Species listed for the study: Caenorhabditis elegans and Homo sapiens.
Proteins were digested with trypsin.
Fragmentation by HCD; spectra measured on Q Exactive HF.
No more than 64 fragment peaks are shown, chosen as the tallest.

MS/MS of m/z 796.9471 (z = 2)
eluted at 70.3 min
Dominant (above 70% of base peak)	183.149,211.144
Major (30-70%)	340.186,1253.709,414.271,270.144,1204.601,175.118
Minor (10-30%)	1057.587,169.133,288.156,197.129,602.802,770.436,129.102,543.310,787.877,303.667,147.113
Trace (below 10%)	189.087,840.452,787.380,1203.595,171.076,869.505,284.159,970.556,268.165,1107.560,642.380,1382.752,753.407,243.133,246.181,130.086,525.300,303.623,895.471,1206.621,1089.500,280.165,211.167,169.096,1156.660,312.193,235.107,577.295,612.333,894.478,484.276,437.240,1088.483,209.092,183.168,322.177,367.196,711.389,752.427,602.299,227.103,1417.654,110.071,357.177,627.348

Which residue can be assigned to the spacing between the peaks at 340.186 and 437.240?
Measured gap 97.054 versus residue mass 97.053: a match to proline (P).

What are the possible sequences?
- PLEPVSTVQVEPAVK (99%)

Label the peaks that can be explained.
129.10 (y1-H2O) | 130.09 (y1-NH3) | 147.11 (y1) | 169.10 (internal PA) | 169.13 (internal PV-CO) | 171.08 (internal ST-H2O) | 183.15 (a2) | 189.09 (internal ST) | 197.13 (internal PV) | 209.09 (internal EP-H2O) | 211.14 (b2) | 227.10 (internal EP) | 243.13 (internal LE) | 246.18 (y2) | 268.17 (internal PAV) | 270.14 (internal VST-H2O) | 284.16 (internal PVS) | 288.16 (internal VST) | 312.19 (a3) | 322.18 (b3-H2O) | 340.19 (b3) | 357.18 (internal QVE) | 414.27 (y4) | 437.24 (b4) | 484.28 (internal PVSTV) | 525.30 (y5-H2O) | 543.31 (y5) | 612.33 (internal PVSTVQ) | 642.38 (y6) | 752.43 (y7-H2O) | 753.41 (y7-NH3) | 770.44 (y7) | 869.51 (y8) | 970.56 (y9) | 1057.59 (y10) | 1156.66 (y11) | 1253.71 (y12) | 1382.75 (y13)

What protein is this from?
Protein PRRC2C (PRRC2C, Q9Y520, Homo sapiens), residues 1106 to 1120.